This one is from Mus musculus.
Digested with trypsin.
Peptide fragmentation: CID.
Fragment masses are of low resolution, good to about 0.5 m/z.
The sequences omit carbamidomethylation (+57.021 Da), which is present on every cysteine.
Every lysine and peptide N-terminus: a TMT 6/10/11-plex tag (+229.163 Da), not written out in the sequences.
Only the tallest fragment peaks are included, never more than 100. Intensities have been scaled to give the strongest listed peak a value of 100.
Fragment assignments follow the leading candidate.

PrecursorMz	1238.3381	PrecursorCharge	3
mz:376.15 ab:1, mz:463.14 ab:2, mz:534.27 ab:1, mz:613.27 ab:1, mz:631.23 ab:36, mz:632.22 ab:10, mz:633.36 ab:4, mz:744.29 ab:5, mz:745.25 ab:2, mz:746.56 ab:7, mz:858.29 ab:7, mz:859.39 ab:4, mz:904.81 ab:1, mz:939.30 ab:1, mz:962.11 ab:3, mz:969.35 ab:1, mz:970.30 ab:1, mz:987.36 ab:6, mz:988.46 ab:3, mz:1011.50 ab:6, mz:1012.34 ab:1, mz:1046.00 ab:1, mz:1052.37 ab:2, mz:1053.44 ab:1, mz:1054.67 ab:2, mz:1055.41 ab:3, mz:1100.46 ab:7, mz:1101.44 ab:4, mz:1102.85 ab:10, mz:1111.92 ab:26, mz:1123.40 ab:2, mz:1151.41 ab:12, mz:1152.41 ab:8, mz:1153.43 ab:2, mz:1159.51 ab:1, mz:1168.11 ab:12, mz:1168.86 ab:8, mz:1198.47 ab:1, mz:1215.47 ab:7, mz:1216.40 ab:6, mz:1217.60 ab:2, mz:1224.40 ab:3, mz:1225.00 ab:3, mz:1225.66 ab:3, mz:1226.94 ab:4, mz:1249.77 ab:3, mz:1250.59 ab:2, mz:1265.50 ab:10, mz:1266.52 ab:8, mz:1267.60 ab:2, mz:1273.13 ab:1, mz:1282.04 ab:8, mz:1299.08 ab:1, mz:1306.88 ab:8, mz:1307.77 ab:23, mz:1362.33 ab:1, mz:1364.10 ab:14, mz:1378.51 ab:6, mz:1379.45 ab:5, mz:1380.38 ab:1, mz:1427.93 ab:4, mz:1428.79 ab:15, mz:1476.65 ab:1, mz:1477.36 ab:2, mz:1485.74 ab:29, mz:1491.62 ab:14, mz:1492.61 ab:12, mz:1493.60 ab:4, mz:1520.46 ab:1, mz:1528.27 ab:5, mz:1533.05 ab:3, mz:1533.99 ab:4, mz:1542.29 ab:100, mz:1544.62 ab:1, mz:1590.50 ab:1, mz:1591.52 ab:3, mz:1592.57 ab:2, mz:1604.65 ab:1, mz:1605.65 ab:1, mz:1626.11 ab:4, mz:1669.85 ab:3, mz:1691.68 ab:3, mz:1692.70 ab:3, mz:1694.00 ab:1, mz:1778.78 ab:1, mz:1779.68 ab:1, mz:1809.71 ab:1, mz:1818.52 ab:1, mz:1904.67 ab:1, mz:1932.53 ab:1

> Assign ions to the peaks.
463.14 (y2 +SK), 631.23 (y4 +PA), 744.29 (y5 +L), 858.29 (y6 +N), 987.36 (y7 +E), 1100.46 (y8 +L), 1215.47 (y9 +D), 1691.68 (y13), 1225.00 (y20++), 1282.04 (y21++ +N), 939.30 (b6), 1052.37 (b7 +L), 1151.41 (b8 +V), 1265.50 (b9 +N), 962.11 (b15++), 1011.50 (b16++ +V), 1055.41 (b17++ +S), 1168.11 (b19++ +LL), 1249.77 (b20++ +Y), 1306.88 (b21++ +D), 1364.10 (b22++ +L), 1427.93 (b23++ +E), 1485.74 (b24++ +N), 1542.29 (b25++ +L), 1111.92 (y18++ or b18++), 1491.62 (y11 or b11), 632.22 (y4 isotope), 745.25 (y5 isotope), 859.39 (y6 isotope), 988.46 (y7 isotope), 1053.44 (b7 isotope), 1101.44 (y8 isotope), 1152.41 (b8 isotope), 1216.40 (y9 isotope), 1266.52 (b9 isotope), 1692.70 (y13 isotope)

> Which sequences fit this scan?
RVYGSFLVNPEPGYNVSLLYDLENLPASK (secure)

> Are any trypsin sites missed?
Yes; the enzyme missed 1, after R1.

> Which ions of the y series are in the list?
y2, y4, y5, y6, y7, y8, y9, y13, y20 and y21.